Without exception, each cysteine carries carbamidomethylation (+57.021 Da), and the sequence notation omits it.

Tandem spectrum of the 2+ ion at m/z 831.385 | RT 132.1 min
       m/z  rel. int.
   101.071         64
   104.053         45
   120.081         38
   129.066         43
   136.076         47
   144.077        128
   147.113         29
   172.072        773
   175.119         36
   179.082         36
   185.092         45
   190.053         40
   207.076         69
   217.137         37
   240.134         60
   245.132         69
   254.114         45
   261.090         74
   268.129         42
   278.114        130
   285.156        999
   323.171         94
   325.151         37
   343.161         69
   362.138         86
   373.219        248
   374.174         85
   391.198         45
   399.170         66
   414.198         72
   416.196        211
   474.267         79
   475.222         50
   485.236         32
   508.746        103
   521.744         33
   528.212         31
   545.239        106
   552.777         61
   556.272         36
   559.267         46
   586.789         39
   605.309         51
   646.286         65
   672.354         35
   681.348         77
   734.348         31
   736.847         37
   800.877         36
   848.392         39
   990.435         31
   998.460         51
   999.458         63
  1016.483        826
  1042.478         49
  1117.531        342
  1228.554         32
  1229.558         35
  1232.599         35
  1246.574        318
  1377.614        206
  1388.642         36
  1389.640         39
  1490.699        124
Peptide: (carb)-QLMETPANEMTPTR 99%
PTMs: carbamylation on the N-terminus
Matched intensity: 79%
Protein match: Cytosol aminopeptidase (LAP3, P28838)
Residues: 201-214
Fragment assignments: 101.071 -> imm. Q, 104.053 -> imm. M, 144.077 -> a1+, 172.072 -> b1+, 175.119 -> y1+, 217.137 -> int(LM-CO), 245.132 -> int(LM), 261.090 -> int(ME), 268.129 -> b2-NH3+, 285.156 -> b2+, 362.138 -> int(MET), 373.219 -> y3+, 374.174 -> int(LME), 399.170 -> b3-NH3+, 416.196 -> b3+, 474.267 -> y4+, 475.222 -> int(LMET), 508.746 -> y9++, 528.212 -> b4-NH3+, 545.239 -> b4+, 559.267 -> y10++, 605.309 -> y5+, 646.286 -> b5+, 734.348 -> y6+, 736.847 -> y13-H2O++, 848.392 -> y7+, 999.458 -> y9-NH3+, 1016.483 -> y9+, 1117.531 -> y10+, 1228.554 -> y11-H2O+, 1229.558 -> y11-NH3+, 1246.574 -> y11+, 1377.614 -> y12+, 1490.699 -> y13+

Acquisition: The sample is from Homo sapiens. Conditions of this sample: material: cells; strain: 143B.TK- and its rho0 derivative (mixed); method: SILAC labelling, Q Exactive; silac mix: rho0 cells versus parental 143B.TK- cells. Protease: trypsin. Ion dissociation was performed by HCD.